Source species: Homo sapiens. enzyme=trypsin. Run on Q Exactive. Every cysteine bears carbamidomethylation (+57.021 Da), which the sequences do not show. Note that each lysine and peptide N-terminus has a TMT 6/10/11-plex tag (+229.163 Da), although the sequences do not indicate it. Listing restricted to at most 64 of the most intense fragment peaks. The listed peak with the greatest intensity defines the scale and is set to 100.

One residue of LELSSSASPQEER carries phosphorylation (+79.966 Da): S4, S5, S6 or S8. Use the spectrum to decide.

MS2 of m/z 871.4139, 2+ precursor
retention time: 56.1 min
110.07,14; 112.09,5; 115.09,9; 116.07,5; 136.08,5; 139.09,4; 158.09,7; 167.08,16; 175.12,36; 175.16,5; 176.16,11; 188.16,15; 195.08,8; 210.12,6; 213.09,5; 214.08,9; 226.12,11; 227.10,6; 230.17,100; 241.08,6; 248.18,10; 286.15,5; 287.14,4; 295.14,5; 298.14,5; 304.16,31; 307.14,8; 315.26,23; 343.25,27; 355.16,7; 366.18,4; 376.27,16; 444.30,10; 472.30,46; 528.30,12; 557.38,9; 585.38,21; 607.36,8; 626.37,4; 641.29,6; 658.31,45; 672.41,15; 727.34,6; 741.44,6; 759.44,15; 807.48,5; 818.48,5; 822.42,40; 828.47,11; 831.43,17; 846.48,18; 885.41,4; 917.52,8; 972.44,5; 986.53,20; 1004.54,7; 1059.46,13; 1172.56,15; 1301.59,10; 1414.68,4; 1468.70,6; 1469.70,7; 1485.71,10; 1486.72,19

The modified site is S8, giving LELSSSAS(+79.97)PQEER. Evidence: b_6 at 846.48 and b_7 at 917.52. Fits S8. Does not fit S6. The site that agrees with b_5 at 759.44, b_6 at 846.48 and b_7 at 917.52 is S8 and not S5. Take b_4 at 672.41, b_5 at 759.44 and b_6 at 846.48: this evidence fits S8 and not S4.

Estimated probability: 99%
Peak identities: 230.17 intact tag | 472.30 b_2 | 658.31 y_5 | 822.42 prec-H3PO4++ | 175.12 y_1 | 304.16 y_2 | 343.25 b_1 | 315.26 a_1 | 585.38 b_3 | 986.53 b_8-H3PO4 | 846.48 b_6 | 759.44 b_5 | 672.41 b_4 | 1172.56 y_11-H3PO4 | 1059.46 y_10-H3PO4 | 828.47 b_6-H2O | 226.12 internal PQ | 1301.59 y_12-H3PO4 | 444.30 a_2 | 557.38 a_3 | 917.52 b_7 | 158.09 y_1-NH3 | 355.16 internal PQE | 641.29 y_5-NH3 | 741.44 b_5-H2O | 727.34 y_6-H3PO4 | 972.44 y_9-H3PO4 | 112.09 immonium R-NH3 | 286.15 y_2-H2O | 818.48 a_6 | 287.14 y_2-NH3 | 885.41 y_8-H3PO4